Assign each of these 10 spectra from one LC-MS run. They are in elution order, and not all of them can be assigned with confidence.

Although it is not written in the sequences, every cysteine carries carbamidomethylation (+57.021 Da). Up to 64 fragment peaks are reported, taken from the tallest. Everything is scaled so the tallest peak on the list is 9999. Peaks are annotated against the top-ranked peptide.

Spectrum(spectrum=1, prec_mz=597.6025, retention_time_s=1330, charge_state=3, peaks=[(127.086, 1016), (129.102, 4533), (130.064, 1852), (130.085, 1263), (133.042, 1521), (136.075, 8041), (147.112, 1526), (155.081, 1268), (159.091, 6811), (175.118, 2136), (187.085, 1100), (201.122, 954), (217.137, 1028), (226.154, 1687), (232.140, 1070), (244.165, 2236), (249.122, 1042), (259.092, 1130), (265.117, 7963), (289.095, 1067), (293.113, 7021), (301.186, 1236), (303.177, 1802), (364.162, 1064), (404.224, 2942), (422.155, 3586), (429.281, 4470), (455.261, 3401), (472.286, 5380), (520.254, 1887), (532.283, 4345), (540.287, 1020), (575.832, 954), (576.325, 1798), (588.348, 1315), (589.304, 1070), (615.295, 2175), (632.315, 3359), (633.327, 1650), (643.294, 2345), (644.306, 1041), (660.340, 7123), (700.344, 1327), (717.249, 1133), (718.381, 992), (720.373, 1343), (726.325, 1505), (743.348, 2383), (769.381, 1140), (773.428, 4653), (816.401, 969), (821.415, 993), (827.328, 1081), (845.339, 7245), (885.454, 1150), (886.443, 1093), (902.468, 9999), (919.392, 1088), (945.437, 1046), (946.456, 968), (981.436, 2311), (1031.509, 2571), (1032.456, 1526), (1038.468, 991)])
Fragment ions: 129.102 (y1-H2O+) | 130.085 (y1-NH3+) | 133.042 (imm C(cam)) | 147.112 (y1+) | 159.091 (imm W) | 226.154 (b2+) | 301.186 (y2-NH3+) | 455.261 (y4-NH3+) | 472.286 (y4+) | 615.295 (y5-NH3+) | 632.315 (y5+) | 717.249 (int. PECQSD) | 743.348 (y6-NH3+) | 827.328 (b7-H2O+) | 845.339 (b7+) | 946.456 (y7+)
Peptide: KPECQSDWQCPGK[Carbamyl]K - 40%

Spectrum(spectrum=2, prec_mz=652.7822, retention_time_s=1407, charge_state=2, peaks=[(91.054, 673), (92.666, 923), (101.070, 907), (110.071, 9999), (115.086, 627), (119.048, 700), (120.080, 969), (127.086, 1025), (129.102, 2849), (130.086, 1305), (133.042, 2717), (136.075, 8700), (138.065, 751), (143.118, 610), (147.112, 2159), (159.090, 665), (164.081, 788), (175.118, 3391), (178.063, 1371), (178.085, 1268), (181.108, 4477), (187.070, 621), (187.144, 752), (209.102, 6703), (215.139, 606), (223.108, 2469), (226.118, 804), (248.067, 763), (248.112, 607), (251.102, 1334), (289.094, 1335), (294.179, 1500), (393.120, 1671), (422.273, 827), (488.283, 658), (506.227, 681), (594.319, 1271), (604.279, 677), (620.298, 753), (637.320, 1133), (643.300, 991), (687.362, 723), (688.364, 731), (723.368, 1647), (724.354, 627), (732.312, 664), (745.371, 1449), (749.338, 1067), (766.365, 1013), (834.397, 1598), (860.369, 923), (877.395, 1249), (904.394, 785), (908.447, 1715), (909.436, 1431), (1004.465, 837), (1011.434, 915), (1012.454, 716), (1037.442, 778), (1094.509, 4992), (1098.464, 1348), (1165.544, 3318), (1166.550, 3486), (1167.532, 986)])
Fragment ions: 101.070 (imm Q) | 120.080 (imm F) | 129.102 (y1-H2O+) | 130.086 (y1-NH3+) | 133.042 (imm C(cam)) | 136.075 (imm Y) | 147.112 (y1+) | 294.179 (y2+) | 422.273 (y3+) | 506.227 (y8++) | 594.319 (y5+) | 723.368 (y6+) | 834.397 (y7-NH3+)
Peptide: [Carbamyl]-YSCQEGDKFK - 70%; else YSCQEGDK[Carbamyl]FK - 5%
The fragments leave the site open.

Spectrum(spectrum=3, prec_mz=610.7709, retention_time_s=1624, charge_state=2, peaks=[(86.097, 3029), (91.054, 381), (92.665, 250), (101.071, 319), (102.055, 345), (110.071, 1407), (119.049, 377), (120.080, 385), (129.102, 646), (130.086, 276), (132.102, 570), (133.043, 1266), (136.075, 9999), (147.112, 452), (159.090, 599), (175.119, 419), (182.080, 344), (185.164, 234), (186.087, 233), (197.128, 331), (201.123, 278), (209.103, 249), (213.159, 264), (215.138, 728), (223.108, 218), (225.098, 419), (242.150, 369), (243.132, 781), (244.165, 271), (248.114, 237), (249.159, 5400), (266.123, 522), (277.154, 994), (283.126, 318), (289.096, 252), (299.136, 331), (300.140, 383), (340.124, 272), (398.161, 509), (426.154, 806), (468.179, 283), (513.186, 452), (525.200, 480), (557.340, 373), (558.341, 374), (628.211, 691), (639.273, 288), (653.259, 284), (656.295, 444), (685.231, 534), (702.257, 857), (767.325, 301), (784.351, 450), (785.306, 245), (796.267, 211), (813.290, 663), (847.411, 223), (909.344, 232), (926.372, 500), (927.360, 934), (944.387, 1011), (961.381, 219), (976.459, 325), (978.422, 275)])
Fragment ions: 86.097 (imm L/I) | 101.071 (imm Q) | 110.071 (imm H) | 132.102 (y1+) | 133.043 (imm C(cam)) | 136.075 (imm Y) | 186.087 (int. GQ) | 209.103 (int. AH) | 225.098 (int. HS) | 242.150 (y2-H2O+) | 243.132 (y2-NH3+) | 249.159 (a2+) | 266.123 (int. GAH) | 277.154 (b2+) | 289.096 (int. CGA) | 340.124 (int. HSD) | 426.154 (int. CGAH) | 639.273 (y6-NH3+) | 656.295 (y6+) | 767.325 (y8-NH3+) | 784.351 (y8+) | 926.372 (y9-H2O+) | 927.360 (y9-NH3+) | 944.387 (y9+) | 961.381 (b9+)
Peptide: YLCGAHSDGQL - 99%
Modified residues: only the fixed ones
Formula: C51H77N15O18S
Backbone bonds with an ion: 5 of 10
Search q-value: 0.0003

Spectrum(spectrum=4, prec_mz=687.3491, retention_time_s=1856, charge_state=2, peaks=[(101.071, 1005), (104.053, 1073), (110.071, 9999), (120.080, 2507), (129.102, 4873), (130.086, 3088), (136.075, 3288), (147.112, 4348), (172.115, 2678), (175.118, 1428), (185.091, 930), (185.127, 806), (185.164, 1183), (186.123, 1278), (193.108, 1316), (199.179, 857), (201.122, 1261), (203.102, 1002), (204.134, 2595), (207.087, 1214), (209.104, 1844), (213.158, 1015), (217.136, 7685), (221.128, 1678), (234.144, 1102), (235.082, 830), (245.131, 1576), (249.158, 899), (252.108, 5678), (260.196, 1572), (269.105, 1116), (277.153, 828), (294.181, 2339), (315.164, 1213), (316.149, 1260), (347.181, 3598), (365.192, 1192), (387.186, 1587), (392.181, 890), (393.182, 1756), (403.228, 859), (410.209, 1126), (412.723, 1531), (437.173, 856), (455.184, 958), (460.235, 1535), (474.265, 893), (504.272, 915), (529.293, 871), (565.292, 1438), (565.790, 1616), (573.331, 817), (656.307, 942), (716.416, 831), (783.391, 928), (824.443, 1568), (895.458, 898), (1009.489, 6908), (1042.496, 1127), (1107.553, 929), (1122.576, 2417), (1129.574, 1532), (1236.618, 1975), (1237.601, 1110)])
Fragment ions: 101.071 (imm Q) | 104.053 (imm M) | 110.071 (imm H) | 120.080 (imm F) | 129.102 (y1-H2O+) | 130.086 (y1-NH3+) | 147.112 (y1+) | 186.123 (y2-H2O+) | 204.134 (y2+) | 217.136 (a2+) | 245.131 (b2+) | 315.164 (y3-NH3+) | 392.181 (b7-H2O++) | 403.228 (y4+) | 412.723 (y8++) | 474.265 (y5+) | 565.292 (y11++) | 565.790 (y11++ isotope) | 573.331 (y6+) | 824.443 (y8+) | 895.458 (y9+) | 1042.496 (b10+) | 1129.574 (y11+)
Peptide: MISFAHNVAAQGK - 90%
Modified residues: none
Formula: C60H96N18O17S
Backbone bonds with an ion: 9 of 12
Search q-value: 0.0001

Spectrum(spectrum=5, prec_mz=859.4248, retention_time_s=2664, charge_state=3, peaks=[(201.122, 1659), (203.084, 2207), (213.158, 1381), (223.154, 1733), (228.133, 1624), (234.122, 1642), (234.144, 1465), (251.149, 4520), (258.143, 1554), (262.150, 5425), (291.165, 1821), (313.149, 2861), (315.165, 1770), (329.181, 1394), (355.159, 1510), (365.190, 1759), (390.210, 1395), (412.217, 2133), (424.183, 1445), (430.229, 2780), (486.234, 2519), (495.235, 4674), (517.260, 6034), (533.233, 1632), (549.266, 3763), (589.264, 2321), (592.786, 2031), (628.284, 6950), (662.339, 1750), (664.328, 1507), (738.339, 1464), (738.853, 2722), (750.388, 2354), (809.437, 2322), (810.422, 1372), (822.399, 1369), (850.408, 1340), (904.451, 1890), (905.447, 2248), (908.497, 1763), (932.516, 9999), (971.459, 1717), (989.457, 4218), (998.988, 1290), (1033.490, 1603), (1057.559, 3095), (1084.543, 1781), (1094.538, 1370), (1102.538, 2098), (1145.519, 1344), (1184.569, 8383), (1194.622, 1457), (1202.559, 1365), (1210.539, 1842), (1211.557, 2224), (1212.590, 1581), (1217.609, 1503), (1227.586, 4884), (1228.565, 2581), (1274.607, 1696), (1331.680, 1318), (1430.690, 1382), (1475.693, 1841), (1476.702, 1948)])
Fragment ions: no ion series assigned
Peptide: none found

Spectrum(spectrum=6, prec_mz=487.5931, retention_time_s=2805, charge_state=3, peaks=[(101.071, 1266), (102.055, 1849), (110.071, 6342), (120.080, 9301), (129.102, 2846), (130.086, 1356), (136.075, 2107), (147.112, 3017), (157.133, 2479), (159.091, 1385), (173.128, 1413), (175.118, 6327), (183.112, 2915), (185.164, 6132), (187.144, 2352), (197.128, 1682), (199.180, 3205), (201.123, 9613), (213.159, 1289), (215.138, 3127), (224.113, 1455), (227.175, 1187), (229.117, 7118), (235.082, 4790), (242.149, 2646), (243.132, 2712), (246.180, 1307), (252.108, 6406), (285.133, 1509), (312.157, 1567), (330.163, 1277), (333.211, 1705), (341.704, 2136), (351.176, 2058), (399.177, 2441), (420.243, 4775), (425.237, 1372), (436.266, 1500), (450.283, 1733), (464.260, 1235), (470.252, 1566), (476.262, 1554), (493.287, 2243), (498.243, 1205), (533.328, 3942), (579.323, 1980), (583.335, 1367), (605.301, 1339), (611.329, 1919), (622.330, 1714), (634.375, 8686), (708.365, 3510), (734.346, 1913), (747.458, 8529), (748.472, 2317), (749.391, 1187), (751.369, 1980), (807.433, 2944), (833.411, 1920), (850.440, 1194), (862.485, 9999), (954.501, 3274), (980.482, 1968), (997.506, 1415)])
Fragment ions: 102.055 (imm E) | 110.071 (imm H) | 120.080 (imm F) | 175.118 (y1+) | 185.164 (a2+) | 213.159 (b2+) | 351.176 (int. VNH) | 399.177 (int. NHF) | 436.266 (a4+) | 464.260 (b4+) | 476.262 (y3-NH3+) | 493.287 (y3+) | 498.243 (int. VNHF) | 583.335 (a5+) | 605.301 (y4-NH3+) | 611.329 (b5+) | 622.330 (y4+) | 734.346 (y5-NH3+) | 751.369 (y5+) | 833.411 (y6-NH3+) | 850.440 (y6+) | 980.482 (y7-NH3+) | 997.506 (y7+)
Peptide: LVNHFVEEFK[Carbamyl]R - 90%
Modified residues: carbamylation on K10
Formula: C67H101N19O18
Backbone bonds with an ion: 7 of 10
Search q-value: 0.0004

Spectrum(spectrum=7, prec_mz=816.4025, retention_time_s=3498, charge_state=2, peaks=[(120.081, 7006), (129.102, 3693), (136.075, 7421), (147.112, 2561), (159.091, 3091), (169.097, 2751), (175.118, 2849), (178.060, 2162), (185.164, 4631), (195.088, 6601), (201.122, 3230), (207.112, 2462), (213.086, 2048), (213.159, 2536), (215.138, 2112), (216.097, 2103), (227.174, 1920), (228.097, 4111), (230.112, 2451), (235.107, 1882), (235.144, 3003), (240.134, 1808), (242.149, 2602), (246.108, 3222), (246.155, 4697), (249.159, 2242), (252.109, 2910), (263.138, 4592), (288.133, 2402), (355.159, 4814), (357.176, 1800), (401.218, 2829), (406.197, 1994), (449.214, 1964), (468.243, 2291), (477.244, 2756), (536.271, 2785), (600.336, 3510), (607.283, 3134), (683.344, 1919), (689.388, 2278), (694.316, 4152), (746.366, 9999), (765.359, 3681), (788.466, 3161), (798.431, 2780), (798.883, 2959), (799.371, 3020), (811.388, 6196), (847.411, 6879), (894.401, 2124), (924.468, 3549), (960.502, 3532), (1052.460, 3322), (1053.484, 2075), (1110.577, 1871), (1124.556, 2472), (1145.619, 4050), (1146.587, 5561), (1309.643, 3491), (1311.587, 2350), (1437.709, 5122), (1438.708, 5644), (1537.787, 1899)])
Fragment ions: 120.081 (imm F) | 159.091 (imm W) | 175.118 (y1+) | 195.088 (b2+) | 216.097 (int. GAS) | 246.155 (y2+) | 252.109 (b3+) | 1309.643 (y12+) | 1437.709 (y14+) | 1438.708 (y14+ isotope)
Peptide: GHGAGGASILTFW[Oxidation]DAR - 70%

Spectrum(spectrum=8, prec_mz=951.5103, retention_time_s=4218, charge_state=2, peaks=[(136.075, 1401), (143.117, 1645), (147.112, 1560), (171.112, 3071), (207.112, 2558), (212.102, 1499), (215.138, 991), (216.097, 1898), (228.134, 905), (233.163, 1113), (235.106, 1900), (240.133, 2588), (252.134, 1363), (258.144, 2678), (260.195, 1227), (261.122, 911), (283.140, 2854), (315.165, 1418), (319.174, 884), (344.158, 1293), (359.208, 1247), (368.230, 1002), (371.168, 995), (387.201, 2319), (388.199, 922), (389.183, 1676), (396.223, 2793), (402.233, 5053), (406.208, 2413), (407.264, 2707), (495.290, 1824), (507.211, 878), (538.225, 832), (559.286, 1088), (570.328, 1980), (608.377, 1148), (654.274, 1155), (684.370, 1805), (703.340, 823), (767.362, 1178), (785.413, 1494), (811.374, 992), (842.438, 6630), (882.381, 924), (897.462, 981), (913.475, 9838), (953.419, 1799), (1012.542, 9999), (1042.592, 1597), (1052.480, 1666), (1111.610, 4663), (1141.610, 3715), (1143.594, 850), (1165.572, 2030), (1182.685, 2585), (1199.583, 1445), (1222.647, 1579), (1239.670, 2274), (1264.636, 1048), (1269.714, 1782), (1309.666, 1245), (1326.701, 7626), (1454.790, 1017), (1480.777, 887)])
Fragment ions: 136.075 (imm Y) | 143.117 (a2+) | 147.112 (y1+) | 171.112 (b2+) | 207.112 (int. SF-CO) | 216.097 (int. SQ) | 228.134 (int. QV) | 235.106 (int. SF) | 240.133 (b3-H2O+) | 258.144 (b3+) | 260.195 (y2+) | 315.165 (int. SQV) | 319.174 (int. FK[Carbamyl]) | 344.158 (int. AGTN) | 387.201 (b4-H2O+) | 388.199 (int. SFK[Carbamyl]-H2O) | 406.208 (int. SFK[Carbamyl]) | 407.264 (y3+) | 559.286 (b5-NH3+) | 570.328 (y4+) | 684.370 (y5+) | 785.413 (y6+) | 842.438 (y7+) | 913.475 (y8+) | 1012.542 (y9+) | 1111.610 (y10+) | 1222.647 (y11-NH3+) | 1239.670 (y11+) | 1309.666 (y12-NH3+) | 1326.701 (y12+) | 1480.777 (y13-NH3+)
Peptide: AVSFK[Carbamyl]SQVVAGTNYFIK - 90%
Modified residues: carbamylation on K5
Formula: C88H136N22O25
Backbone bonds with an ion: 14 of 16
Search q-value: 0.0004

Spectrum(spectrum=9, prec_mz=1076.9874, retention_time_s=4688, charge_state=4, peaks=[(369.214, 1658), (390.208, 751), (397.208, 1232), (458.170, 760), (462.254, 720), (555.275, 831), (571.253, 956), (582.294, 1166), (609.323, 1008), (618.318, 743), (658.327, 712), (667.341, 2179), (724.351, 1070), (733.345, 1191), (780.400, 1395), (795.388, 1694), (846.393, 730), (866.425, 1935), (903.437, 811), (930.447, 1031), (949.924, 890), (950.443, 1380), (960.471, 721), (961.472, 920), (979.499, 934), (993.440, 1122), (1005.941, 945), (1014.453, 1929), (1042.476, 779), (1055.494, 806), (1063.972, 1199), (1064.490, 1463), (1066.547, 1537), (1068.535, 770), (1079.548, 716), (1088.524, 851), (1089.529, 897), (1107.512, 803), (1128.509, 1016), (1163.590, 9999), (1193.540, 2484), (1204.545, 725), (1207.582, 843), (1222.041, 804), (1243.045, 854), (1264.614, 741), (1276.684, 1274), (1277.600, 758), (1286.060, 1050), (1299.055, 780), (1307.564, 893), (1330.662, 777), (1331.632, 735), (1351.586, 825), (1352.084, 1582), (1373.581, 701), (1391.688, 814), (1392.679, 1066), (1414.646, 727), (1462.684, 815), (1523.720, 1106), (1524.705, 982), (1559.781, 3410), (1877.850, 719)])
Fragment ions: 369.214 (int. PSLA) | 397.208 (int. PADL) | 462.254 (y4+) | 555.275 (int. PSLAAD) | 571.253 (b9-H2O++) | 582.294 (y11++) | 609.323 (y5+) | 724.351 (y6+) | 780.400 (y15++) | 795.388 (y7+) | 866.425 (y8+) | 979.499 (y9+) | 1042.476 (b17++) | 1066.547 (y10+) | 1163.590 (y11+) | 1276.684 (y12+) | 1299.055 (b21-H2O++) | 1373.581 (b22++) | 1391.688 (y13+) | 1559.781 (y15+)
Peptide: ECCEKPLLEKSHCIAEVE[Carboxy]NDEMPADLPSLAADFVESK - 5%; else ECCEKPLLEKSHCIAEVENDE[Carboxy]MPADLPSLAADFVESK - 5%; else ECCE[Carboxy]KPLLEKSHCIAEVENDEMPADLPSLAADFVESK - 5%; else ECCEKPLLE[Carboxy]KSHCIAEVENDEMPADLPSLAADFVESK - 5%
The fragments leave the site open.

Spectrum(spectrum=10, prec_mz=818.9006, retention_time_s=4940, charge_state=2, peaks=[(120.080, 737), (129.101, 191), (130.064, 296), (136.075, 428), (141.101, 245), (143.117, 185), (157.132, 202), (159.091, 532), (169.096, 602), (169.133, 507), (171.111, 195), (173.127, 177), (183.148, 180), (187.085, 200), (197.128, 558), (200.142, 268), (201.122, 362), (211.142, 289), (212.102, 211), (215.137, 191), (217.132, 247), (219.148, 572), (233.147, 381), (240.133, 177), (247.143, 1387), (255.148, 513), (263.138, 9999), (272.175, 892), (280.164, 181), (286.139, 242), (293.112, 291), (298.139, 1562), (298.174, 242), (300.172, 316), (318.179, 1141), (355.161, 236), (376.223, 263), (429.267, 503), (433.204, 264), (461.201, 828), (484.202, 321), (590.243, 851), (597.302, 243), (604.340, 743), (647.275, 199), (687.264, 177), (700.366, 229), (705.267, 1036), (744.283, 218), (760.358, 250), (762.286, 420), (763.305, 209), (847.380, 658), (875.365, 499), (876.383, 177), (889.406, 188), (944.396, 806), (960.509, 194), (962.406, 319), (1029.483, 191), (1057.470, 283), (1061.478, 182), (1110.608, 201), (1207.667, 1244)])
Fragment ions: 120.080 (imm F) | 136.075 (imm Y) | 159.091 (imm W) | 263.138 (y2+) | 272.175 (a2+) | 280.164 (int. SLP-H2O) | 286.139 (int. DGL) | 298.139 (int. PAE) | 298.174 (int. SLP) | 300.172 (b2+) | 376.223 (y3+) | 461.201 (int. PAEY) | 590.243 (int. PAEYE) | 597.302 (b5+) | 705.267 (int. PAEYED) | 760.358 (b6+) | 889.406 (b7+)
Peptide: WLPAEYEDGLSLPF - 99%
Modified residues: none
Formula: C79H109N15O23
Backbone bonds with an ion: 6 of 13
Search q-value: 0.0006

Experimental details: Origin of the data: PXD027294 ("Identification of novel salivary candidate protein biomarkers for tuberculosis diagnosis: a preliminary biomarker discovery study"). Biological source: Homo sapiens. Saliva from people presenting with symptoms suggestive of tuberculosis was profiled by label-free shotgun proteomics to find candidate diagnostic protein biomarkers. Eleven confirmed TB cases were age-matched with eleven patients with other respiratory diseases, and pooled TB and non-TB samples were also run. Sample details: material: saliva. Proteolysis was carried out with trypsin. Spectra from Q Exactive, fragmentation method HCD.